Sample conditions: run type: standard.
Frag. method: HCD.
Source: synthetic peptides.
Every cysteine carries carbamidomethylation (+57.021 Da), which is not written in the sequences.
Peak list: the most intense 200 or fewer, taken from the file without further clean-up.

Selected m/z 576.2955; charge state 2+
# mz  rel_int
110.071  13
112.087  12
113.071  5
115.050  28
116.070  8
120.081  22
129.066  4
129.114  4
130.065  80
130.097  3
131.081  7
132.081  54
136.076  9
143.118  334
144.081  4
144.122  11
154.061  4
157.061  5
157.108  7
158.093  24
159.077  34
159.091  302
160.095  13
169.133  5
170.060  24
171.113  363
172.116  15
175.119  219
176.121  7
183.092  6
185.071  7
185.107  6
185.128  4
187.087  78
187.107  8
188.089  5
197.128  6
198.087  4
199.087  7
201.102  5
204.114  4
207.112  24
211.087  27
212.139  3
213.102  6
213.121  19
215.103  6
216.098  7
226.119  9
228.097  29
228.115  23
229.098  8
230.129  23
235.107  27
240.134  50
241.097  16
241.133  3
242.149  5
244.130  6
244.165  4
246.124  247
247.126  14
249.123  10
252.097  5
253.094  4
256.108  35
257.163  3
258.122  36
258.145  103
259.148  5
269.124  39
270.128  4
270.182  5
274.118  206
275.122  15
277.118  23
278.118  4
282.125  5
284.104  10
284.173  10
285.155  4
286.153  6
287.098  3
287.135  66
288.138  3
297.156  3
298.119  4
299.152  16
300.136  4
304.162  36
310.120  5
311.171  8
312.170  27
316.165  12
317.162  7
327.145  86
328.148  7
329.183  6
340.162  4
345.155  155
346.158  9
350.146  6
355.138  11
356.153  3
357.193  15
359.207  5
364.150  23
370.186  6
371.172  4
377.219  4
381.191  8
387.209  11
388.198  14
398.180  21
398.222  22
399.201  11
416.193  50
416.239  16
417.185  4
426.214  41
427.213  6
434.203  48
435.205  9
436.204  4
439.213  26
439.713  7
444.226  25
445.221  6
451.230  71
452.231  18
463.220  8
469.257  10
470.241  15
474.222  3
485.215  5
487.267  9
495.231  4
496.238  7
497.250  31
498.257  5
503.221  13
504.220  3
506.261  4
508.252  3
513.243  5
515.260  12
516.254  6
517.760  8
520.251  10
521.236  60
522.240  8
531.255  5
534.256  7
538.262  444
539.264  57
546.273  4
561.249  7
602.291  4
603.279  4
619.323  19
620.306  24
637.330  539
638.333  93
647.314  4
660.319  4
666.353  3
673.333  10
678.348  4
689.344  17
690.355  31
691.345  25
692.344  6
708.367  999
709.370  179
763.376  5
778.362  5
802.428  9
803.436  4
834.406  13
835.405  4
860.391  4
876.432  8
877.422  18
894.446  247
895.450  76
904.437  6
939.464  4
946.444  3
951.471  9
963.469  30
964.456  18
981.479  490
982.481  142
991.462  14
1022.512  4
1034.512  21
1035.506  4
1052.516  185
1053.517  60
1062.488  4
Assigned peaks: 112.09 = Imm-R-17, 120.08 = Imm-F, 129.11 = Imm-R, 131.08 = int(AS-28), 143.12 = a2, 144.12 = a2 13C, 157.11 = y1-18, 158.09 = y1-17, 159.08 = int(AS), 159.09 = Imm-W, 160.10 = Imm-W 13C, 171.11 = b2, 172.12 = b2 13C, 175.12 = y1, 176.12 = y1 13C, 187.11 = int(VS), 207.11 = int(SF-28), 230.13 = int(WA-28), 235.11 = int(SF), 240.13 = b3-18, 246.12 = int(SW-28), 247.13 = int(SW-28) 13C, 249.12 = int(FE-28), 256.11 = int(SW-18), 258.12 = int(WA), 258.15 = b3, 259.15 = b3 13C, 274.12 = int(SW), 275.12 = int(SW) 13C, 277.12 = int(FE), 286.15 = y2-18, 287.14 = y2-17, 288.14 = y2-17 13C, 304.16 = y2, 327.15 = int(ASW-18), 328.15 = int(ASW-18) 13C, 345.16 = int(ASW), 346.16 = int(ASW) 13C, 357.19 = int(WAV), 364.15 = int(SFE), 416.19 = int(ASWA), 426.21 = b4-18, 434.20 = y3-17, 435.21 = y3-17 13C, 436.20 = y3-17 13C2, 439.21 = y7-17^2, 439.71 = y7-17^2 13C, 444.23 = b4, 451.23 = y3, 452.23 = y3 13C, 463.22 = int(VSFE), 487.27 = a5, 497.25 = b5-18, 498.26 = b5-18 13C, 515.26 = b5, 517.76 = y9-18^2, 520.25 = y4-18, 521.24 = y4-17, 522.24 = y4-17 13C, 538.26 = y4, 539.26 = y4 13C, 619.32 = y5-18, 620.31 = y5-17, 637.33 = y5, 638.33 = y5 13C, 690.36 = y6-18, 691.35 = y6-17, 692.34 = y6-17 13C, 708.37 = y6, 709.37 = y6 13C, 876.43 = y7-18, 877.42 = y7-17, 894.45 = y7, 895.45 = y7 13C, 963.47 = y8-18, 964.46 = y8-17, 981.48 = y8, 982.48 = y8 13C, 1034.51 = y9-18, 1035.51 = y9-18 13C, 1052.52 = y9, 1053.52 = y9 13C
Sequence: VASWAVSFER
Conf.: very strong, 99%
Formula: C53H78N14O15 | Intensity explained: 86% | Backbone bonds with an ion: 9 of 9